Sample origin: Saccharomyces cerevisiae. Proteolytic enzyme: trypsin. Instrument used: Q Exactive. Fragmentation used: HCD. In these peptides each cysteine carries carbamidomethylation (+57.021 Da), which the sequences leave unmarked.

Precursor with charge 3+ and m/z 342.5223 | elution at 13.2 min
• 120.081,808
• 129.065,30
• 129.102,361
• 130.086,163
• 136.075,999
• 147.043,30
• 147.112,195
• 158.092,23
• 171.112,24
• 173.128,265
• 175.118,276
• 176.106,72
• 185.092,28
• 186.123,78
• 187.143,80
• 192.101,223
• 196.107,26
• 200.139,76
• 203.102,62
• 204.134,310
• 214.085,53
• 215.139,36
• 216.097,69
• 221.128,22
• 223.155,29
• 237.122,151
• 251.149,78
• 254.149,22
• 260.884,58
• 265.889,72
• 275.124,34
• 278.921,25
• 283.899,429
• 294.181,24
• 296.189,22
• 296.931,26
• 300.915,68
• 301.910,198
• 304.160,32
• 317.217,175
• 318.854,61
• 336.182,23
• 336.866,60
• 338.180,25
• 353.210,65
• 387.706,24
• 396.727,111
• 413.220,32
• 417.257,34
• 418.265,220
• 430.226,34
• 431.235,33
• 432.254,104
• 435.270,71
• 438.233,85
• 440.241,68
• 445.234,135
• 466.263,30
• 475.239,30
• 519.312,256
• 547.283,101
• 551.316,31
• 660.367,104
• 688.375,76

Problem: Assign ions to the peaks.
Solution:
| m/z | ion |
|---|---|
| 120.081 | imm F |
| 129.102 | y1-18 |
| 130.086 | y1-17 |
| 147.112 | y1 |
| 173.128 | a2 |
| 294.181 | y2 |
| 338.180 | b3 |
| 413.220 | y7^2 |
| 438.233 | y4 |
| 475.239 | b4 |
| 551.316 | y5 |
| 688.375 | y6 |

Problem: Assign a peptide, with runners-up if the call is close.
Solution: SLHHLGSFK [very strong]

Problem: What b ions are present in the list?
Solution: b3 and b4.

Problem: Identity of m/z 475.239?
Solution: The m/z 475.239 peak is b4, meaning the first 4 residues (SLHH), charge 1+.